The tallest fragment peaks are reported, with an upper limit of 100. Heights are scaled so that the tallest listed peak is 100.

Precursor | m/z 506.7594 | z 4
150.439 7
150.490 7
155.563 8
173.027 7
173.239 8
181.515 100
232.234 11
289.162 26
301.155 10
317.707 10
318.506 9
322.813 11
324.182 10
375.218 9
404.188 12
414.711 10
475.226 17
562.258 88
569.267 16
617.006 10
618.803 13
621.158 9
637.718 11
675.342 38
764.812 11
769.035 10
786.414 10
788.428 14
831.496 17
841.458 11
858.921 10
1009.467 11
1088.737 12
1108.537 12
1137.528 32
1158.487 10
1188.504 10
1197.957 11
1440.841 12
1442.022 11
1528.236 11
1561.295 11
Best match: GASSDAALAHNAAVLLSADNR
Assignment confidence: probable
PTMs: none
Molecular formula: C83H138N28O31
Calculated mass: 2023.0083 Da
Explained intensity: 38%
Cleavages seen: 7 of 20
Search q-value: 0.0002
From protein: Nephrocystin 3-like N-terminal domain-containing protein (CHLRE_13g563700v5, A0A2K3CZ61)
Organism: Chlamydomonas reinhardtii
Order not fixed by the main ion series: G1-A13, N20-R21
Peak labels: 289.162 y2 | 404.188 y3 | 475.226 y4 | 562.258 y5 | 569.267 b13²⁺ | 618.803 b14²⁺ | 675.342 y6 | 788.428 y7 | 1137.528 b13

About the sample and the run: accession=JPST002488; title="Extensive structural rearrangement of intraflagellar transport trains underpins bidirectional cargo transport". In terms of species, the sample is from Chlamydomonas reinhardtii. The sample: strain: CC-4422 (dhc1b-3, mt+); genotype: dhc1b-3 temperature-sensitive dynein-2 heavy chain mutant; material: cilia; treatment: 34 °C for 10 hours, in situ DSSO cross-linking; medium: Tris-acetate-phosphate (TAP); extract: DSSO cross-linked peptides, size exclusion chromatography fraction; fraction: SEC C4. Proteins were digested with trypsin. Instrument used: Orbitrap Eclipse.